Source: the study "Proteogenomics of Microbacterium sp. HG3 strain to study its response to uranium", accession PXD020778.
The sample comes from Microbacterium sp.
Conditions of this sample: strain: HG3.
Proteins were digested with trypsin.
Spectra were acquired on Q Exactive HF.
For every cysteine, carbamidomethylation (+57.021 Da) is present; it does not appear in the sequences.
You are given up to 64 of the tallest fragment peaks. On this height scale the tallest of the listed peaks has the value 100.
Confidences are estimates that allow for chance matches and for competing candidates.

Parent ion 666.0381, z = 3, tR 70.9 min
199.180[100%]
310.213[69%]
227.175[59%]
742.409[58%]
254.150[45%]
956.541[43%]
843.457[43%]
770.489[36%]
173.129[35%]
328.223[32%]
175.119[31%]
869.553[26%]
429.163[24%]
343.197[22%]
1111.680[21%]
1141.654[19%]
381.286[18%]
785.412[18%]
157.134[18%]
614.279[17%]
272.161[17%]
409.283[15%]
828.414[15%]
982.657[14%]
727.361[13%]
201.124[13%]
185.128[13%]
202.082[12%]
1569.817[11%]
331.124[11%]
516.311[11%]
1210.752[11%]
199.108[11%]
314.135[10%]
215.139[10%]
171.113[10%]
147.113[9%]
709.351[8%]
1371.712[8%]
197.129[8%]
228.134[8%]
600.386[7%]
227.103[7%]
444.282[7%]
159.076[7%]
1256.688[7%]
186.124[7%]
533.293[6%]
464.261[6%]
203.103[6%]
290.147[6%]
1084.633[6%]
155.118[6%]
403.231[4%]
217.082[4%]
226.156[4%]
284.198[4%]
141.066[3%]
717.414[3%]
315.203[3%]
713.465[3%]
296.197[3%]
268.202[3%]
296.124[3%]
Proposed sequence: LLTVPTDDGKLTPELIDR [confident]
PTMs: none | Calculated mass: 1995.0888 Da | Precursor error: +1.8 ppm | Share of listed intensity explained: 64% | Backbone bonds with an ion: 14 of 17 | Precursor neutral mass: 1995.092 Da
Fragment annotation: 175.119 [y1]; 290.147 [y2]; 403.231 [y3]; 516.311 [y4]; 742.409 [y6]; 843.457 [y7]; 956.541 [y8]; 1084.633 [y9]; 1141.654 [y10]; 1256.688 [y11]; 1371.712 [y12]; 1569.817 [y14]; 785.412 [y14 2+]; 227.175 [b2]; 328.223 [b3]; 310.213 [b3-H2O]; 409.283 [b4-H2O]; 199.180 [a2]; 171.113 [int. PT-CO]; 173.129 [int. TV-CO]; 186.124 [int. GK]; 197.129 [int. VP]; 199.108 [int. PT]; 201.124 [int. TV]; 215.139 [int. LT]; 217.082 [int. TD]; 227.103 [int. PE]; 296.124 [int. PTD-H2O]; 314.135 [int. PTD]; 429.163 [int. PTDD]; 614.279 [int. PTDDGK]
Probable second peptide in the scan: GTLAINSEVEIVGLRPTVK, 3+, precursor 666.05. Ions: 147.113 [y1]; 159.076 [b2]; 272.161 [b3]; 343.197 [b4]; 444.282 [y4]; 600.386 [y5]; 713.465 [y6]; 770.489 [y7]; 869.553 [y8]; 1111.680 [y10]; 1210.752 [y11]